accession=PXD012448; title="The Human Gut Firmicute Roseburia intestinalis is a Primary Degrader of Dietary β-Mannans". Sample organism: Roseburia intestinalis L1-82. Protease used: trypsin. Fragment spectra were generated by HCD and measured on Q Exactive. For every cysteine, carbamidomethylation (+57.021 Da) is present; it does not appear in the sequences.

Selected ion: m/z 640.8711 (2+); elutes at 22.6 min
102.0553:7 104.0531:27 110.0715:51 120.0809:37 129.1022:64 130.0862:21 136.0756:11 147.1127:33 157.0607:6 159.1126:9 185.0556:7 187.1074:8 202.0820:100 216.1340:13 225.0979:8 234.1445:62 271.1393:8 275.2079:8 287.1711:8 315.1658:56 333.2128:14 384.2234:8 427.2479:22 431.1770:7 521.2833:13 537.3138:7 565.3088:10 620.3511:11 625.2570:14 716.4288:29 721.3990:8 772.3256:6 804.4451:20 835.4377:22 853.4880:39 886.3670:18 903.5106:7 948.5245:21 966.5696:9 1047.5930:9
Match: SNLLHGVNIVSK
ID confidence: 0.99
Not ruled out: nothing close
Monoisotopic mass: 1279.7248 Da
Precursor error: +2.2 ppm
Matched intensity: 76%
Bond coverage: 9 of 11
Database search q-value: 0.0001
From protein: Beta sliding clamp (dnaN, C7GCK5)
Position in protein: 26-37
Protein's organism: Roseburia intestinalis
Order not shown by the fragments: S1-N2, G6-V7
Marked peaks: 110.0715 is H immonium | 129.1022 is y1-H2O | 130.0862 is y1-NH3 | 147.1127 is y1 | 159.1126 is internal-VS-CO | 185.0556 is b2-NH3 | 187.1074 is internal-VS | 202.0820 is b2 | 216.1340 is y2-H2O | 234.1445 is y2 | 271.1393 is internal-GVN | 287.1711 is a3 | 315.1658 is b3 | 333.2128 is y3 | 384.2234 is internal-GVNI | 427.2479 is y8^2 | 537.3138 is a5 | 565.3088 is b5 | 716.4288 is y7 | 721.3990 is b7 | 835.4377 is b8 | 853.4880 is y8 | 948.5245 is b9 | 966.5696 is y9 | 1047.5930 is b10
Looks chimeric with: HSVEGDFNMVSVDEVKK, charge 3, m/z 640.65; its peaks: 225.0979 is b2 | 275.2079 is y2 | 625.2570 is b6 | 772.3256 is b7 | 804.4451 is y7 | 886.3670 is b8 | 903.5106 is y8